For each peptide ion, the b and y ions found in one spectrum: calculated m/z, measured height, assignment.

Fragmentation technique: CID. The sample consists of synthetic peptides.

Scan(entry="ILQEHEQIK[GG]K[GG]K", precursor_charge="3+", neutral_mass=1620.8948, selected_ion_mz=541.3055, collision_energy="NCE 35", ions=[(227.18, 19, "b2"), (316.20, 3, "y3^2"), (355.23, 4, "b3"), (372.74, 4, "y4^2"), (389.25, 6, "y2"), (439.72, 6, "b7^2"), (484.28, 2, "b4"), (496.26, 2, "b8^2"), (501.29, 4, "y6^2"), (569.82, 16, "y7^2"), (617.33, 4, "b9^2"), (621.34, 2, "b5"), (631.39, 12, "y3"), (634.34, 21, "y8^2"), (698.37, 100, "y9^2"), (738.40, 5, "b10^2"), (744.47, 4, "y4"), (750.38, 3, "b6"), (754.91, 62, "y10^2"), (878.44, 4, "b7"), (991.52, 3, "b8")])

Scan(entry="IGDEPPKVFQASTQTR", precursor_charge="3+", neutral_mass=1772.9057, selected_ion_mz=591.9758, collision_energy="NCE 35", ions=[(276.17, 3, "y2"), (286.14, 7, "b3"), (369.20, 2, "b7^2"), (396.20, 1, "y7^2"), (404.23, 3, "y3"), (415.18, 20, "b4"), (469.74, 2, "y8^2"), (492.26, 3, "b9^2"), (505.27, 7, "y4"), (512.24, 2, "b5"), (556.29, 12, "b10^2"), (583.32, 6, "y10^2"), (631.85, 6, "y11^2"), (635.33, 4, "b12^2"), (663.34, 20, "y6"), (680.37, 100, "y12^2"), (737.38, 4, "b7"), (744.89, 14, "y13^2"), (749.88, 2, "b14^2"), (791.40, 4, "y7"), (802.41, 30, "y14^2"), (830.92, 39, "y15^2"), (836.45, 3, "b8"), (983.52, 3, "b9"), (1111.58, 1, "b10")])

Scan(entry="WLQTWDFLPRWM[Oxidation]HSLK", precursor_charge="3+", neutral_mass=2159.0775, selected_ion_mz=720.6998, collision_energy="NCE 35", ions=[(242.65, 2, "y4^2"), (260.20, 2, "y2"), (300.17, 7, "b2"), (409.20, 2, "y6^2"), (428.23, 4, "b3"), (484.29, 3, "y4"), (487.26, 2, "y7^2"), (529.28, 2, "b4"), (535.78, 16, "y8^2"), (592.32, 11, "y9^2"), (631.32, 6, "y5"), (665.86, 16, "y10^2"), (672.35, 3, "b10^2"), (765.39, 1, "b11^2"), (816.41, 20, "y12^2"), (817.40, 5, "y6"), (830.38, 3, "b6"), (838.91, 3, "b12^2"), (866.94, 48, "y13^2"), (907.44, 3, "b13^2"), (930.96, 100, "y14^2"), (950.95, 3, "b14^2"), (973.50, 2, "y7"), (977.45, 1, "b7"), (987.51, 14, "y15^2"), (1007.49, 7, "b15^2"), (1070.56, 1, "y8"), (1090.54, 2, "b8")])

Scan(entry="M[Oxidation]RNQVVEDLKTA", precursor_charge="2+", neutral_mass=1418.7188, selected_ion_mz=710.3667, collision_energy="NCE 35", ions=[(319.20, 6, "y3"), (372.69, 2, "b6^2"), (418.19, 1, "b3"), (432.28, 21, "y4"), (437.22, 2, "b7^2"), (494.73, 16, "b8^2"), (501.78, 1, "y9^2"), (546.25, 6, "b4"), (547.31, 23, "y5"), (551.27, 7, "b9^2"), (558.80, 1, "y10^2"), (615.32, 17, "b10^2"), (636.85, 17, "y11^2"), (645.31, 19, "b5"), (665.84, 100, "b11^2"), (676.35, 8, "y6"), (744.38, 26, "b6"), (775.42, 6, "y7"), (873.42, 20, "b7"), (874.49, 9, "y8"), (988.45, 71, "b8"), (1101.54, 90, "b9"), (1116.59, 1, "y10"), (1229.63, 11, "b10"), (1272.69, 4, "y11")])

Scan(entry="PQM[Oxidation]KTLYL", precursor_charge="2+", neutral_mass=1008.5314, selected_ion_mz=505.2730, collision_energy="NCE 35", ions=[(226.12, 30, "b2"), (295.17, 70, "y2"), (358.19, 6, "b6^2"), (373.15, 20, "b3"), (392.72, 4, "y6^2"), (408.25, 62, "y3"), (439.73, 100, "b7^2"), (456.75, 18, "y7^2"), (602.30, 8, "b5"), (637.39, 14, "y5"), (715.38, 52, "b6"), (784.43, 50, "y6"), (878.44, 18, "b7"), (912.49, 6, "y7")])

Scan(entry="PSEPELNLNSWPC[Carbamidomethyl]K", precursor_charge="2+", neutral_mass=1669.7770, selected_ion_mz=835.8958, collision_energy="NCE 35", ions=[(307.14, 4, "y2"), (314.13, 12, "b3"), (404.20, 55, "y3"), (411.19, 1, "b4"), (452.72, 2, "y7^2"), (540.23, 6, "b5"), (566.28, 1, "y9^2"), (590.28, 14, "y4"), (630.81, 1, "y10^2"), (653.31, 11, "b6"), (677.31, 17, "y5"), (679.33, 40, "y11^2"), (743.85, 10, "y12^2"), (767.36, 8, "b7"), (787.37, 4, "y13^2"), (791.35, 29, "y6"), (880.44, 8, "b8"), (904.43, 22, "y7"), (994.48, 7, "b9"), (1018.48, 30, "y8"), (1081.52, 6, "b10"), (1131.56, 17, "y9"), (1260.60, 5, "y10"), (1267.60, 27, "b11"), (1357.66, 100, "y11"), (1364.65, 2, "b12"), (1486.70, 6, "y12"), (1524.68, 4, "b13"), (1573.73, 3, "y13")])

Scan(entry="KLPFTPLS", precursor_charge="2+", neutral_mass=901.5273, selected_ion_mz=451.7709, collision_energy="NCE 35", ions=[(219.13, 3, "y2"), (242.19, 54, "b2"), (316.19, 72, "y3"), (339.24, 4, "b3"), (342.71, 30, "b6^2"), (399.25, 79, "b7^2"), (417.23, 27, "y4"), (486.31, 25, "b4"), (564.30, 6, "y5"), (587.36, 82, "b5"), (661.36, 100, "y6"), (684.41, 6, "b6"), (774.44, 1, "y7"), (797.49, 94, "b7")])

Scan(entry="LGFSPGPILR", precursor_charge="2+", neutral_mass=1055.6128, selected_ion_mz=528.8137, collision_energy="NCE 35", ions=[(171.11, 2, "b2"), (175.12, 1, "y1"), (288.20, 2, "y2"), (318.18, 7, "b3"), (326.71, 18, "y6^2"), (370.23, 7, "y7^2"), (405.21, 27, "b4"), (443.76, 10, "y8^2"), (498.34, 3, "y4"), (502.27, 3, "b5"), (555.36, 8, "y5"), (559.29, 2, "b6"), (652.41, 100, "y6"), (739.45, 28, "y7"), (769.42, 2, "b8"), (882.51, 3, "b9"), (886.51, 5, "y8"), (943.54, 5, "y9")])

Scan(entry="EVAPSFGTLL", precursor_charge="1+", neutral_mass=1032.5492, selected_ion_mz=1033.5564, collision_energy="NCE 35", ions=[(484.24, 2, "b5"), (550.32, 6, "y5"), (631.31, 8, "b6"), (688.33, 3, "b7"), (734.41, 100, "y7"), (789.38, 14, "b8"), (805.45, 37, "y8"), (902.46, 54, "b9")])

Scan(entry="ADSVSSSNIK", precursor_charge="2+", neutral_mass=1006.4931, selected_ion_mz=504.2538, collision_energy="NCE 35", ions=[(187.07, 7, "b2"), (260.20, 2, "y2"), (274.10, 6, "b3"), (373.17, 11, "b4"), (374.24, 5, "y3"), (411.22, 8, "y8^2"), (460.20, 5, "b5"), (461.27, 9, "y4"), (468.74, 1, "y9^2"), (547.24, 2, "b6"), (548.30, 17, "y5"), (634.27, 2, "b7"), (635.34, 100, "y6"), (734.40, 8, "y7"), (748.31, 1, "b8"), (821.44, 18, "y8"), (861.39, 3, "b9")])

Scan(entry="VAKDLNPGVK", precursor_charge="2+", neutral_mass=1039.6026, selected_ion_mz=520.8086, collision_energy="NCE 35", ions=[(171.11, 2, "b2"), (299.21, 3, "b3"), (398.22, 2, "b8^2"), (400.26, 16, "y4"), (414.23, 12, "b4"), (435.76, 100, "y8^2"), (471.27, 46, "y9^2"), (514.30, 8, "y5"), (527.32, 2, "b5"), (627.38, 21, "y6"), (641.36, 6, "b6"), (742.41, 55, "y7"), (795.44, 2, "b8"), (870.50, 17, "y8"), (894.50, 8, "b9"), (941.54, 1, "y9")])

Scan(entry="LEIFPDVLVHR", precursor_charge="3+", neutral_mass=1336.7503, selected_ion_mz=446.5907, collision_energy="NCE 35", ions=[(243.13, 21, "b2"), (262.67, 1, "y4^2"), (312.18, 6, "y2"), (356.22, 2, "b3"), (411.25, 4, "y3"), (418.24, 22, "y7^2"), (491.78, 24, "y8^2"), (524.33, 2, "y4"), (548.32, 100, "y9^2"), (612.84, 11, "y10^2"), (715.37, 2, "b6"), (814.43, 2, "b7"), (835.48, 4, "y7")])

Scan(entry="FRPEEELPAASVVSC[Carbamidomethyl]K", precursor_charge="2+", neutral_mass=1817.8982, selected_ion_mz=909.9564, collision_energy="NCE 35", ions=[(304.18, 11, "b2"), (307.14, 11, "y2"), (394.18, 35, "y3"), (493.24, 25, "y4"), (499.75, 2, "b8^2"), (530.27, 12, "b4"), (535.27, 5, "b9^2"), (570.79, 9, "b10^2"), (592.31, 14, "y5"), (614.30, 10, "b11^2"), (659.31, 15, "b5"), (663.84, 3, "b12^2"), (679.34, 29, "y6"), (709.85, 2, "y13^2"), (713.37, 4, "b13^2"), (750.38, 19, "y7"), (756.89, 4, "b14^2"), (758.37, 4, "y14^2"), (788.36, 44, "b6"), (821.42, 7, "y8"), (836.90, 6, "b15^2"), (901.44, 100, "b7"), (918.47, 47, "y9"), (998.49, 4, "b8"), (1031.56, 25, "y10"), (1069.53, 20, "b9"), (1140.57, 31, "b10"), (1160.60, 13, "y11"), (1227.60, 18, "b11"), (1289.64, 13, "y12"), (1326.67, 44, "b12"), (1425.74, 73, "b13"), (1512.77, 19, "b14"), (1515.74, 40, "y14"), (1672.80, 7, "b15")])